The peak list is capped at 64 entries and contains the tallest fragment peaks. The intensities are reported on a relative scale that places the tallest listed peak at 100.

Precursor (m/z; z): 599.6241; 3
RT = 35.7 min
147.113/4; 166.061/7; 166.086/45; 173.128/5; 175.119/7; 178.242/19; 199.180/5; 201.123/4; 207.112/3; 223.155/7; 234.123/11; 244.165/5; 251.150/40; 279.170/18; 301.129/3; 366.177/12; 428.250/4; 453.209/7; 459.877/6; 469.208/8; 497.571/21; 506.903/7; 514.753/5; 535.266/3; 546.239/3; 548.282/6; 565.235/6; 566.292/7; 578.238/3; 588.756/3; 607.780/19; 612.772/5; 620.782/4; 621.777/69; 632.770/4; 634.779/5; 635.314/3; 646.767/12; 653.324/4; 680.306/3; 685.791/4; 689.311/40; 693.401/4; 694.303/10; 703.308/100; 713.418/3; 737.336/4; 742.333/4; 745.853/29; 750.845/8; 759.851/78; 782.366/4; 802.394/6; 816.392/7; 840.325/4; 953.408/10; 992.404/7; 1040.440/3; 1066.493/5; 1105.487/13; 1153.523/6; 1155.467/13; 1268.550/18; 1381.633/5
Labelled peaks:
703.308,b12²⁺
759.851,b13²⁺
621.777,b11²⁺
166.086,y1
251.150,b2
279.170,y2
1105.487,b10
366.177,b3
694.303,b12-H2O²⁺
750.845,b13-H2O²⁺
223.155,a2
816.392,b14²⁺
453.209,b4
566.292,b5
548.282,b5-H2O
612.772,b11-H2O²⁺
173.128,internal SI-CO
201.123,internal SI
782.366,b7
653.324,b6
635.314,b6-H2O
301.129,internal HY
ID: LHDSISEEGHHYLIF (very high, 99%)
Formula: C82H117N21O25
Precursor mass error: -1.4 ppm
Matched intensity: 57%
Cleavages seen: 11 of 14
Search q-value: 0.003
Protein's organism: Homo sapiens
Specificity: one end was not made by the enzyme
Residues the ladder does not order: L1-H2, E8-H10

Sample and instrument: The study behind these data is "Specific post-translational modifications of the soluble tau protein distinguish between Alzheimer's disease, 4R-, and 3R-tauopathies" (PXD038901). The sample was sourced from Homo sapiens. Experimental condition: material: post mortem brain cortex. The proteins were cleaved with trypsin. Instrument and fragmentation method: Orbitrap Fusion Lumos, HCD.